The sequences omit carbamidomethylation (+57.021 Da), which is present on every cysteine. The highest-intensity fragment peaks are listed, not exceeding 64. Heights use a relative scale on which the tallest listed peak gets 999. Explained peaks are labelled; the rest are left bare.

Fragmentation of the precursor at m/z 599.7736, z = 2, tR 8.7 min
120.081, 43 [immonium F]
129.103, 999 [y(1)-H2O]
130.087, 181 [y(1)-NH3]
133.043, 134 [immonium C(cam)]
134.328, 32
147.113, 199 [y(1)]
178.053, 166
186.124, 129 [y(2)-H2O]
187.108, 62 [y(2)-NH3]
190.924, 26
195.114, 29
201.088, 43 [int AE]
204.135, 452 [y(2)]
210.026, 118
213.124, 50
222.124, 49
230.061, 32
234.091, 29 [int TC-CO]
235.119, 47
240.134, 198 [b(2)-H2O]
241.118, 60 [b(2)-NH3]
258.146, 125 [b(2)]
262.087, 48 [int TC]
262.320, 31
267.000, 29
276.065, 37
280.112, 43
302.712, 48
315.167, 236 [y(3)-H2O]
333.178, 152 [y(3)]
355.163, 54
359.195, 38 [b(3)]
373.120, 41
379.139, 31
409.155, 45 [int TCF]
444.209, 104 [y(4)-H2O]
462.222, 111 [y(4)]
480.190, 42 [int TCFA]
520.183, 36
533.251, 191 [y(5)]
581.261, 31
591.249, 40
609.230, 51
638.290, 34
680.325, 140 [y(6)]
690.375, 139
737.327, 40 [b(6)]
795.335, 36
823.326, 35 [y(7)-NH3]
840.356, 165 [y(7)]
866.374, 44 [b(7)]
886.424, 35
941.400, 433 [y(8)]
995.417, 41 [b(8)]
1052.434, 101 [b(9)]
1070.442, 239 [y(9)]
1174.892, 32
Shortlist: {"KETCFAEEGK": "99%"}
Modified residues: only the fixed ones
Molecular formula: C50H79N13O19S
Calculated monoisotopic mass: 1197.5336 Da
Precursor error: -0.8 ppm
Matched intensity: 79%
From protein: Albumin (ALB, P02768)
Protein positions: 588-597
Species: Homo sapiens

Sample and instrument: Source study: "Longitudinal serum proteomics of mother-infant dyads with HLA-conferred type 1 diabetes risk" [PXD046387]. Species: Homo sapiens. The sample: material: serum; clinical group: HLA-conferred type 1 diabetes risk. Proteins were digested with trypsin. These are HCD spectra acquired on Q Exactive HF.